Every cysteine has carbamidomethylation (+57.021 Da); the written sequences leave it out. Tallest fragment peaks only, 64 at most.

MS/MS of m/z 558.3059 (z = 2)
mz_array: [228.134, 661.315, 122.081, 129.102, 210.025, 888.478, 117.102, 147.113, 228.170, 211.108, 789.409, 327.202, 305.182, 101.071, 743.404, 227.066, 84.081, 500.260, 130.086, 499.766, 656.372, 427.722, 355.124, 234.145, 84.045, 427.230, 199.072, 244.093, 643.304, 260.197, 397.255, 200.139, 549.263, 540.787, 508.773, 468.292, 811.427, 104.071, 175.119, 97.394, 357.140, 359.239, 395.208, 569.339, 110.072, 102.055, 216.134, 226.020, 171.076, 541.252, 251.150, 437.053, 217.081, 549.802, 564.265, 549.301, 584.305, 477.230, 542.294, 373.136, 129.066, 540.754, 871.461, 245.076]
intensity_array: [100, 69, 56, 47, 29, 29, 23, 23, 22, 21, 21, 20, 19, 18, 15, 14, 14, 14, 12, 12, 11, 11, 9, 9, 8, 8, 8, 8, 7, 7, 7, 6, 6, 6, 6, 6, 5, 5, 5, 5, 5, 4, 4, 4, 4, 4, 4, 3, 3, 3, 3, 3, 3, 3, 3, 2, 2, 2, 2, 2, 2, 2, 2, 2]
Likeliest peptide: VQVKPSGDASK - confident, 99%
Molecular formula: C47H82N14O17
Explained intensity: 65%
From protein: Calponin-homology (CH) domain-containing protein (PLOB_00019241, A0ABN8RDG1)
Taxon: Porites lobata
Neutral mass: 1114.597 Da
Matched peaks: 228.134: b2 | 661.315: y7 | 129.102: y1-H2O | 888.478: y9 | 147.113: y1 | 228.170: int(VK) | 211.108: b2-NH3 | 789.409: y8 | 327.202: b3 | 305.182: y3 | 101.071: Q immonium | 84.081: K-NH3 immonium | 500.260: y10-NH3^2 | 130.086: y1-NH3 | 499.766: y10-H2O^2 | 234.145: y2 | 84.045: Q-NH3 immonium | 244.093: int(GDA) | 643.304: y7-H2O | 200.139: a2 | 508.773: y10^2 | 811.427: b8 | 357.140: int(PSGD) | 395.208: y8^2 | 216.134: y2-H2O | 549.802: parent-H2O^2 isotope | 564.265: y6 | 549.301: parent-H2O^2 | 477.230: y5
Looks chimeric with: EDQSSTAHLK/2 at m/z 558.27, with 245.076: b2 | 260.197: y2 | 373.136: b3 | 397.255: y3 | 468.292: y4 | 569.339: y5 | 656.372: y6 | 743.404: y7 | 871.461: y8

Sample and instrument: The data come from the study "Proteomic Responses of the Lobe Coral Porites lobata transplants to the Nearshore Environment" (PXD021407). The sample under study is from Porites lobata. Reciprocal transplant experiment with lobe coral colonies from a polluted nearshore site and a less polluted offshore site, testing whether the populations are locally adapted. Fragments of three colonies per population were back- or cross-transplanted for 30 days (4 origin-by-site treatments) and the coral host proteome was compared. Recorded for this sample: material: coral fragment; extract: host S9 post-mitochondrial protein fraction, tryptic digest. Enzyme: trypsin. The instrument in this experiment was Q Exactive; ions were fragmented by HCD.